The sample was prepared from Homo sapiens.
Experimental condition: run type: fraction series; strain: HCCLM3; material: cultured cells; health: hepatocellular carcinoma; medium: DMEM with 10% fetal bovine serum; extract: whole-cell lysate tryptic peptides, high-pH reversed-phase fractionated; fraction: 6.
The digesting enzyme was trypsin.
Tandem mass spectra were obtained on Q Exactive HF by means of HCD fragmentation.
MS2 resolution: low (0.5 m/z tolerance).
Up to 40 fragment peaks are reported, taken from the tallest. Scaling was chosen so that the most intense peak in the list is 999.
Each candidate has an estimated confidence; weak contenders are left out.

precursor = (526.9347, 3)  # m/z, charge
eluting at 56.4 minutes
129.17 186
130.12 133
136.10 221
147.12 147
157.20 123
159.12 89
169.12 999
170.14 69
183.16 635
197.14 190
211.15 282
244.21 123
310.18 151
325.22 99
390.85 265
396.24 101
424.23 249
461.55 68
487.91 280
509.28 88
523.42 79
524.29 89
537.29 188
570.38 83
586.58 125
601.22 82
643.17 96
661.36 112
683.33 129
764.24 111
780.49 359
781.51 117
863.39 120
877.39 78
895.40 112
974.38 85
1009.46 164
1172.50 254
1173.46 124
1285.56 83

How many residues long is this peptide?
Length: 13 residues.

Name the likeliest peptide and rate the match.
PVPLYNSFHDVYK (confident, 99%)

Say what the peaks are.
  129.17 y1-H2O
  136.10 Imm-Y
  147.12 y1
  169.12 a2
  197.14 b2
  310.18 y2
  461.55 y11+++
  524.29 y4
  570.38 b5
  661.36 y5
  683.33 y11-NH3++ or y11-H2O++
  877.39 y7-H2O
  895.40 y7
  1009.46 y8
  1172.50 y9
  1173.46 y9 isotope
  1285.56 y10

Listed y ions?
y1, y2, y4, y5, y7, y8, y9, y10 and y11.

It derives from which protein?
Kynureninase (KYNU, Q16719), residues 437 to 449.

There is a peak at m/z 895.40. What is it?
Ion y7 is the peak at m/z 895.40: the last 7 residues (SFHDVYK), charge 1+.